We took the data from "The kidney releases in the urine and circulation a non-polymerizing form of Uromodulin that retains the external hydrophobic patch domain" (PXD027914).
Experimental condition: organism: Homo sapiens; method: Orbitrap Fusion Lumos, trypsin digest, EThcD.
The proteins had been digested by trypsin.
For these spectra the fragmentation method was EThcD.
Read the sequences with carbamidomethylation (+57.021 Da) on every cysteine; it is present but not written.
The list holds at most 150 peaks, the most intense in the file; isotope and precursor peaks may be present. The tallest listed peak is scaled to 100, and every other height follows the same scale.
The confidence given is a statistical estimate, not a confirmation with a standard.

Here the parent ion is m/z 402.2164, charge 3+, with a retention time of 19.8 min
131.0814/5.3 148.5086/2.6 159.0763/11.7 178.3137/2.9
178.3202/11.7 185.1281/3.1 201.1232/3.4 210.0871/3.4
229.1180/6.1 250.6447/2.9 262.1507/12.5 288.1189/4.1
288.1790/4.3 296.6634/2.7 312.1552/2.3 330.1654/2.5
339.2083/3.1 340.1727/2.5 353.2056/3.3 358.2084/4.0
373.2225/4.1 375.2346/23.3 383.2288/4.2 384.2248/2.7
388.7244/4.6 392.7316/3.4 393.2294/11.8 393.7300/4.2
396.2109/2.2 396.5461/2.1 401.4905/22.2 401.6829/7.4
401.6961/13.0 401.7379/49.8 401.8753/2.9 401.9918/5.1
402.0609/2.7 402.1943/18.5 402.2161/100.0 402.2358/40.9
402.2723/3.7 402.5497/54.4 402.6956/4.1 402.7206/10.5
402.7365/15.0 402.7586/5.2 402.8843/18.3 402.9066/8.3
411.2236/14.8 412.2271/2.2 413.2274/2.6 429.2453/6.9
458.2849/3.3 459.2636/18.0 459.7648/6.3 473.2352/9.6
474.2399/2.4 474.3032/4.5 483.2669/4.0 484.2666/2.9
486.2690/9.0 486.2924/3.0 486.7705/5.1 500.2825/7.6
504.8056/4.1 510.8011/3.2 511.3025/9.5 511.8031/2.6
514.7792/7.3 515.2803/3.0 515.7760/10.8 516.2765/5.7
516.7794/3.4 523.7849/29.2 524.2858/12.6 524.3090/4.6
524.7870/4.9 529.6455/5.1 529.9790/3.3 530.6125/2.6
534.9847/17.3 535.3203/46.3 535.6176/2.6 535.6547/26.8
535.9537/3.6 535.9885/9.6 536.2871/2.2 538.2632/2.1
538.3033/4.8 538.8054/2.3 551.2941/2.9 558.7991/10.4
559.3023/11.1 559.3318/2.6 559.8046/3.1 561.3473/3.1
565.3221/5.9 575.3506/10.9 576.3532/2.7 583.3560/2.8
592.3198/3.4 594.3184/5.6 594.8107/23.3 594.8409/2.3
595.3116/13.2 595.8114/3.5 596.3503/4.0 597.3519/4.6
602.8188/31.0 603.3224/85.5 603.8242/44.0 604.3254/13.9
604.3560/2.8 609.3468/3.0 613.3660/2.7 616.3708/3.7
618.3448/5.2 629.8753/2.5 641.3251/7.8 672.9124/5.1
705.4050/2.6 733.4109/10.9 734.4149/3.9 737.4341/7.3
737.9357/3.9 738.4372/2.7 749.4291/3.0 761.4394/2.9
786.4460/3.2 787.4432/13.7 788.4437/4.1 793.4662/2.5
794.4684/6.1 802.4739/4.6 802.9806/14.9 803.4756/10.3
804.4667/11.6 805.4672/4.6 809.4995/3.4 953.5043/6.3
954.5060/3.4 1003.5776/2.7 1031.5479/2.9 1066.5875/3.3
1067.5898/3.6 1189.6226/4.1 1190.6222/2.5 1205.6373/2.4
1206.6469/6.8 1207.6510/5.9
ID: SAEPAAPKPSLH
Confidence in the match: confident, 99%
Alternative assignments: none close
Modifications: none | Molecular formula: C53H85N15O17 | Calculated monoisotopic mass: 1203.6248 Da | Precursor mass error: +2.1 ppm | Intensity explained: 29%
Ions assigned: 131.0814: a2+, 159.0763: b2+, 288.1189: b3+, 340.1727: z3+, 396.2109: parent-H2O+++, 396.5461: parent-H2O+++ isotope, 402.2161: parent+++, 402.5497: parent+++ isotope, 459.2636: y9++, 459.7648: y9++ isotope, 473.2352: c5+, 474.2399: c5+ isotope, 514.7792: y10-H2O++, 515.2803: y10-H2O++ isotope, 515.7760: z10++, 516.2765: z10++ isotope, 516.7794: z10++ 2nd isotope, 523.7849: y10++, 524.2858: y10++ isotope, 524.7870: y10++ 2nd isotope, 551.2941: z11++, 559.3023: y11++, 559.8046: y11++ isotope, 565.3221: z5+, 602.8188: parent++, 641.3251: c7+, 733.4109: z7+, 734.4149: z7+H+, 749.4291: y7+, 953.5043: c10+, 954.5060: c10+ isotope, 1031.5479: b11-H2O+, 1066.5875: c11+, 1067.5898: c11+ isotope